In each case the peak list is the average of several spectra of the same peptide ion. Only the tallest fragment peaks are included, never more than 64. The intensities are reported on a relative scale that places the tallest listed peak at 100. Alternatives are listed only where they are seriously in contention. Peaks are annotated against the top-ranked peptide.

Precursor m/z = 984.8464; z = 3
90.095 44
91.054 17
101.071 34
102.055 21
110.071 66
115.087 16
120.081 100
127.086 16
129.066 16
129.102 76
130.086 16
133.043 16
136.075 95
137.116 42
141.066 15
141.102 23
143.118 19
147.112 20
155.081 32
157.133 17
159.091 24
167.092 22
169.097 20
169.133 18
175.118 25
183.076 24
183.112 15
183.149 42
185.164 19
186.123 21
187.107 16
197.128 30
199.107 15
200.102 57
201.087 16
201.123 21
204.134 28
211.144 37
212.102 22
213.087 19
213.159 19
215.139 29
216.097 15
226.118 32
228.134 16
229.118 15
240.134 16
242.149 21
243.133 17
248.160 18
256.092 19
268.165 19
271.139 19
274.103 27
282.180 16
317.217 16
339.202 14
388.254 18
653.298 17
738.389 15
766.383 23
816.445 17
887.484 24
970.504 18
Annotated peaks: y1 = 147.112; y2 = 204.134; y3 = 317.217; y4 = 388.254; y8 = 816.445; y9 = 887.484; b2 = 200.102; b3 = 271.139; b7 = 653.298; b8 = 766.383; y1-18 = 129.102; y1-17 = 130.086; y2-18 = 186.123; y2-17 = 187.107; b2-17 = 183.076; a8 = 738.389; internal AGP = 226.118; internal GIG = 228.134; internal ALG = 242.149; internal GPL = 268.165; internal AGPL = 339.202; immonium Q = 101.071; immonium E = 102.055; immonium H = 110.071; immonium F = 120.081; immonium C(cam) = 133.043
Interpretation: AQASTHGIGKFADVAC(cam)AGPLLAAELDALGK, highly likely
Calculated mass: 2951.5175 Da
Intensity explained: 45%
Bonds covered: 10 of 29

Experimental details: Biological source: Escherichia coli. The peptide ions were fragmented by HCD.